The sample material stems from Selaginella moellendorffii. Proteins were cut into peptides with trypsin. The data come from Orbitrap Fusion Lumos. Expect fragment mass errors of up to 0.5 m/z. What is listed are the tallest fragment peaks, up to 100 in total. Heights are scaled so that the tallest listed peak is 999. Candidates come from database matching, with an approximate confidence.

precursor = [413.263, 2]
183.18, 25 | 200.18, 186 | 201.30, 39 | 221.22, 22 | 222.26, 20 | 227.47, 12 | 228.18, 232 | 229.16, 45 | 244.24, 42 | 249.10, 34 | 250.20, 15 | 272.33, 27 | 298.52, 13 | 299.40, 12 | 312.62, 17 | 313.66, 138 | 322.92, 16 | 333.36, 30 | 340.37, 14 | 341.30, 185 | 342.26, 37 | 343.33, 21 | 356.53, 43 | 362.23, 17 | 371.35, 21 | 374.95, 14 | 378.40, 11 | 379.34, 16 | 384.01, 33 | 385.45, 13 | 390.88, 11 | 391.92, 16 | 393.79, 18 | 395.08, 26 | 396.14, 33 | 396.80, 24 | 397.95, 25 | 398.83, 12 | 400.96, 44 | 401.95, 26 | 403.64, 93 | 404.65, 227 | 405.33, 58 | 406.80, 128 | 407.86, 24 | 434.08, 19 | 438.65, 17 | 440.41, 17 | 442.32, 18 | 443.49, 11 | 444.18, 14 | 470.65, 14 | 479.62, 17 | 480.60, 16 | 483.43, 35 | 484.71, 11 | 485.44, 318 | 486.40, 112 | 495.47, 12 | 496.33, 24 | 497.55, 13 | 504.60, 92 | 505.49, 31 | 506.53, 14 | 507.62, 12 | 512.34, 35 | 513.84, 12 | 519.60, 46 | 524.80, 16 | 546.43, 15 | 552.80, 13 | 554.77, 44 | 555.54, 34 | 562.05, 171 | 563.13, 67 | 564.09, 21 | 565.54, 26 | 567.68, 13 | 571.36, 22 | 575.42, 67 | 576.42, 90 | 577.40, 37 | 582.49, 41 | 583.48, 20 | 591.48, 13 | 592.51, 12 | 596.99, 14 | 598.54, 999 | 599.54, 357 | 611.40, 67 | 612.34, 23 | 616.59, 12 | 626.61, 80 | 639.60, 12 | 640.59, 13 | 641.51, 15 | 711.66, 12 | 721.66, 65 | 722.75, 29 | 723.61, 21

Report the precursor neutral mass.
The m/z less the proton mass (1.00728), all multiplied by 2, is 824.511 Da.

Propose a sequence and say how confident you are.
NLIAAVPK
Match confidence: high

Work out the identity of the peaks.
y6: 598.54
y6+i: 599.54
y5: 485.44
b2: 228.18
precursor-H2O²⁺: 404.65
a2: 200.18
b3: 341.30
y5+i: 486.40
y2: 244.24
b6: 582.49
b5: 483.43
b6+i: 583.48

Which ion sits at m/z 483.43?
The ion at m/z 483.43 is b5, corresponding to the first 5 residues (NLIAA), charge 1+.

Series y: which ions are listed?
y2, y5 and y6.

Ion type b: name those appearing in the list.
b2, b3, b5 and b6.